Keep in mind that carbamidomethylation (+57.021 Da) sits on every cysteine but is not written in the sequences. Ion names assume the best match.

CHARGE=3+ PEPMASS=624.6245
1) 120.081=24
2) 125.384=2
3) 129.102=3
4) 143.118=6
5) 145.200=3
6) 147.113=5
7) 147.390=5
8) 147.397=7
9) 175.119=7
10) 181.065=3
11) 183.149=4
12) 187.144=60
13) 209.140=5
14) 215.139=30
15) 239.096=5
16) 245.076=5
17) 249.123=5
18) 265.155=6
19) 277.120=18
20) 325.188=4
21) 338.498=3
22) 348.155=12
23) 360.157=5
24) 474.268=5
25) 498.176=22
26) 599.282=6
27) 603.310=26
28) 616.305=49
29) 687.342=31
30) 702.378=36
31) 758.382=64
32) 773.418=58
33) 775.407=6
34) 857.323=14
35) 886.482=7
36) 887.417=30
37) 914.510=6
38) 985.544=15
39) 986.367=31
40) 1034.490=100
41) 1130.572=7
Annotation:
ion	m/z
y1	175.119
y4	474.268
y5	603.310
y6	702.378
y7	773.418
y10	1130.572
b4	498.176
b7	857.323
b8	986.367
PFD internal	360.157
imm. F	120.081
Top candidate: [Formyl]-HSMNPFDEIAVEEAVR
Estimated confidence: 60%
Also possible: HS[Formyl]MNPFDEIAVEEAVR, probability 20%
Localization is not certain.
Neutral mass: 1870.852 Da

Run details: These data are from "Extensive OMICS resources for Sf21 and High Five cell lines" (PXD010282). Species in the dataset: Spodoptera frugiperda and Trichoplusia ni. Experimental condition: strain: High Five; material: cells; extract: tryptic peptides, high pH reversed-phase prefractionated; method: MaxQuant Andromeda peak list, HCD FTMS. Enzyme: trypsin. Processing: isotope clusters collapsed and converted to charge 1; other peaks left as measured.